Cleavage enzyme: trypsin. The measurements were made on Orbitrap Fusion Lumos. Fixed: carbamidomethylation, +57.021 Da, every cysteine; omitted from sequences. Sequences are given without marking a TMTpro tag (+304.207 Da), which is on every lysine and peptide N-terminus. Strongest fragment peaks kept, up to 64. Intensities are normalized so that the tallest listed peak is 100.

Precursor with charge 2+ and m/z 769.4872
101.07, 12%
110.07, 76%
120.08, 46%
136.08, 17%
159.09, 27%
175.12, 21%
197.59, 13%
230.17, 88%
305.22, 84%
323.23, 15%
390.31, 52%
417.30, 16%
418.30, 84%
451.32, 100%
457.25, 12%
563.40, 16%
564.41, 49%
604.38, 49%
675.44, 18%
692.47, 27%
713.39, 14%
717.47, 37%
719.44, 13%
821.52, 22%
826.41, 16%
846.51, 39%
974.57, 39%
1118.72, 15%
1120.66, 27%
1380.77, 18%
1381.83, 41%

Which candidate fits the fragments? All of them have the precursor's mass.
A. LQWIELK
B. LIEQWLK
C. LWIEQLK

Best fit: C
Compare the matched b and y ions: 5 for A, 5 for B and 10 for C.

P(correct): 99%
Fragment assignments:
Imm-Q: 101.07
Imm-W: 159.09
tag ion: 305.22
a1: 390.31
b1: 418.30
y1: 451.32
y2: 564.41
b2: 604.38
y3-NH3: 675.44
y3: 692.47
b3: 717.47
y4: 821.52
b4: 846.51
b5: 974.57
y6: 1120.66